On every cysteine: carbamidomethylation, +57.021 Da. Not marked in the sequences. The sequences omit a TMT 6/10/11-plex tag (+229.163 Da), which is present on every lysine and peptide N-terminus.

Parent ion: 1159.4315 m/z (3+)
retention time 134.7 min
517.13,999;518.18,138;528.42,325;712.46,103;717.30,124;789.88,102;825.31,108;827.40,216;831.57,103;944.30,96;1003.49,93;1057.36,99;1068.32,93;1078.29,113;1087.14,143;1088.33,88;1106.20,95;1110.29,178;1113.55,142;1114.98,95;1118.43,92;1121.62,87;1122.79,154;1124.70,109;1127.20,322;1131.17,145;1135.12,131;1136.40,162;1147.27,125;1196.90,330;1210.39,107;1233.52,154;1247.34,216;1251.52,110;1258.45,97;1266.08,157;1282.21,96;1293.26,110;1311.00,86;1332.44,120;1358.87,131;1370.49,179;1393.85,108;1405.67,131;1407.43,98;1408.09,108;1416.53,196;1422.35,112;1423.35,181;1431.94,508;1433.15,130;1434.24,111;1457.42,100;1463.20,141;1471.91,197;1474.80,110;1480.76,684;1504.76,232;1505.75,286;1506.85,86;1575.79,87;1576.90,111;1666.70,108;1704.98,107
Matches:
1. SPNPSDGGGDT(ph)PLAQS(ph)DEEDGDDGGAEPGPCS, 0.90
Molecular formula: C128[13C]4H201N36[15N]O67P2S
Calculated mass: 3475.2759 Da
Error: -0.9 ppm
Backbone bonds with an ion: 12 of 31
Species: Mus musculus
Measured neutral mass: 3475.273 Da
Residues whose order the peaks leave open: S1-N3, P4-S5, G7-D10, T11-L13, Q15-E19, G21-D22, A26-E27, P28-S32
Annotation:
517.13  y5
518.18  y5 13C
528.42  b3
712.46  b5
717.30  y7
827.40  b6
831.57  y9
1113.55  b10
1118.43  y12
1122.79  b19²⁺
1127.20  p-H3PO4³⁺
1131.17  b20-H3PO4²⁺
1233.52  y13
1266.08  b22²⁺
1431.94  b27-H3PO4²⁺
1480.76  b27²⁺
1504.76  b13
1575.79  b14

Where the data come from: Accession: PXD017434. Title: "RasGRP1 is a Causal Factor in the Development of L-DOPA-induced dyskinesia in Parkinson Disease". The origin of the sample is Mus musculus. Sample details: material: striatum; treatment: L-DOPA; extract: phosphopeptide enrichment (Fe-NTA). enzyme=trypsin. Note that the data were acquired on Orbitrap Fusion with CID fragmentation. Fragment masses are of low resolution, good to about 0.5 m/z.